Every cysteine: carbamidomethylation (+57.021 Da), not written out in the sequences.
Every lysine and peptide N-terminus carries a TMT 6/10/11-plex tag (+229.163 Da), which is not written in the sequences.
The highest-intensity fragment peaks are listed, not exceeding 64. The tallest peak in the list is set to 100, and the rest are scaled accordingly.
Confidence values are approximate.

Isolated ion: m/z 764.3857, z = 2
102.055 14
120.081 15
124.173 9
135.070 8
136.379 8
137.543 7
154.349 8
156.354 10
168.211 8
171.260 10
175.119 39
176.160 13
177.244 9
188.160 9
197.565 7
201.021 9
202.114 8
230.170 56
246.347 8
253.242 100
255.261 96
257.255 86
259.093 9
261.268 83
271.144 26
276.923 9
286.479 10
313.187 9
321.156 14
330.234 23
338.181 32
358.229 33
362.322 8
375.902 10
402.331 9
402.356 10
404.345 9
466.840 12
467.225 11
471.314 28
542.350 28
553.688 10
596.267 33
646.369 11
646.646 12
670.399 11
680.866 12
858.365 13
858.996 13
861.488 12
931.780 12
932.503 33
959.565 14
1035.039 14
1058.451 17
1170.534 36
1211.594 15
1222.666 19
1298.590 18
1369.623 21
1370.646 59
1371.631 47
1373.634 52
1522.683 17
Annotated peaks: 175.119 (y1 +R), 338.181 (y2 +Y), 467.225 (y3 +E), 596.267 (y4 +E), 858.365 (y6 +FD), 1170.534 (y9 +LAQ), 358.229 (b1 +Q), 471.314 (b2 +L), 542.350 (b3 +A), 932.503 (b6 +QFD), 321.156 (y2-NH3), 330.234 (a1), 313.187 (internal-LAQ), 102.055 (immonium E), 120.081 (immonium F), 230.170 (intact tag)
Candidates, best first:
- QLAQFDEEYR (prob. 0.99)
PTMs: only the fixed ones
Chemical formula: C65[13C]4H103N16[15N]O22
Precursor error: +0.0 ppm
Matched intensity: 30%
Cleavages seen: 8 of 9
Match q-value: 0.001
Source protein: Uncharacterized protein (MGAL_10B085788, A0A8B6CVJ5)
Location: 429-438
Neutral mass: 1526.757 Da
Order not fixed by the main ion series: F5-D6

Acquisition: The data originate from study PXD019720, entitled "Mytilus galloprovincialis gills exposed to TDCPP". Taxonomy: Mytilus galloprovincialis. Mediterranean mussels were exposed for 7 and 28 days to seawater (control), an acetone solvent control, or 10 µg/L of the flame retardant TDCPP, and their gill proteomes were compared. Gill protein pools from the six treatments were labelled with TMT 6-plex, with one pool per treatment in each of three multiplexed experiments. Each experiment was split into eight high-pH reversed-phase fractions. Sample details: run type: fraction series; material: gills; mixed conditions: control, solvent control (acetone) and TDCPP 10 µg/L at 7 and 28 days; extract: high pH reversed-phase peptide fraction; fraction: fraction 2. Proteins were subjected to digestion with trypsin. The data come from LTQ Orbitrap Elite.